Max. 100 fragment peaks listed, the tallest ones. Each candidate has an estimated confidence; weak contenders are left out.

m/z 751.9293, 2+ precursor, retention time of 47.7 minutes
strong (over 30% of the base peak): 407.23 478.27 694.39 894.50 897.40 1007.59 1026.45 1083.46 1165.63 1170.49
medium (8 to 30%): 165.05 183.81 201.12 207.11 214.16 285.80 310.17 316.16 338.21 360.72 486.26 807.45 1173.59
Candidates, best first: {"[Gln->pyro-Glu]-QLISALSLGDLVYK": "90%"}
PTMs: cyclisation to pyroglutamate on the N-terminus
Formula: C70H115N15O21
Theoretical neutral mass: 1501.8392 Da
Mass error: +3.2 ppm
Explained intensity: 50%
Bond coverage: 6 of 13
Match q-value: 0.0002
Measured neutral mass: 1501.844 Da
Peaks accounted for:
310.17: y2 +YK
694.39: y6
807.45: y7 +L
894.50: y8 +S
1007.59: y9 +L
1165.63: y11 +SA
338.21: b3 +[Gln->pyro-Glu]-QLI
207.11: b2-18
407.23: b4-18
478.27: b5-18
201.12: internal-IS

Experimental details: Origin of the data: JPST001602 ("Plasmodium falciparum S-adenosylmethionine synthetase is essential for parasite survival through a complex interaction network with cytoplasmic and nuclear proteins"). Recorded for this sample: organism: Plasmodium falciparum; strain: NF54; extract: streptavidin pull-down of biotinylated proteins; method: nanoLC-MS/MS Orbitrap Exploris 480 DDA positive mode. The proteins had been digested by trypsin. Fragmentation was done with HCD.